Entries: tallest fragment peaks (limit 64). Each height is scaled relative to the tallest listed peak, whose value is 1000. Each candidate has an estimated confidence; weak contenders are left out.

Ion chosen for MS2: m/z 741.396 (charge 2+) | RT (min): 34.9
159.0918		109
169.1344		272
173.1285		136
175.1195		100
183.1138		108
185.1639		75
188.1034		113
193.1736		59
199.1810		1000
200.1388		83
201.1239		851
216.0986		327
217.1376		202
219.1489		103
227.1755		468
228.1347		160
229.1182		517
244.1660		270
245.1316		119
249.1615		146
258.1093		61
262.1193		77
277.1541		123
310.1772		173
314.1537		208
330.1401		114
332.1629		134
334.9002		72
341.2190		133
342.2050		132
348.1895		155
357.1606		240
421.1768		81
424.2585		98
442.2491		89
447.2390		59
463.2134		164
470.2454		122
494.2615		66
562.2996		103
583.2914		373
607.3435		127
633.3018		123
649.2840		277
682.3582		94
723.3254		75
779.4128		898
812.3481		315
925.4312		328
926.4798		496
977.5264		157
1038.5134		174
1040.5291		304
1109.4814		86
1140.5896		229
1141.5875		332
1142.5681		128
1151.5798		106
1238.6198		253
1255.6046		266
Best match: LLNTNFPVC(cam)IYK (99%)
Formula: C69H108N16O18S
Calculated mass: 1480.7748 Da
Precursor neutral mass: 1480.777 Da
Peaks accounted for:
- 199.1810: a(2)+
- 227.1755: b(2)+
- 310.1772: y(2)+
- 330.1401: internal NTN
- 341.2190: b(3)+
- 357.1606: internal PVC(cam)
- 424.2585: b(4)-H2O+
- 470.2454: internal PVC(cam)I
- 583.2914: y(4)+
- 682.3582: y(5)+
- 779.4128: y(6)+
- 926.4798: y(7)+
- 1040.5291: y(8)+
- 1255.6046: y(10)+

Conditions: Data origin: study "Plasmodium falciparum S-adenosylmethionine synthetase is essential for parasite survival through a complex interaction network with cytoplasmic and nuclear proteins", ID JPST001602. Biotin labelling (50 µM); streptavidin bead enrichment; SP3 tryptic digestion; nanoLC on HSS-T3 C18 with a 40-min gradient; Orbitrap Exploris 480 positive-mode DDA Top10; label-free quantification in MaxQuant; three technical replicates. Proteolysis was carried out with trypsin. Which fragmentation method? HCD.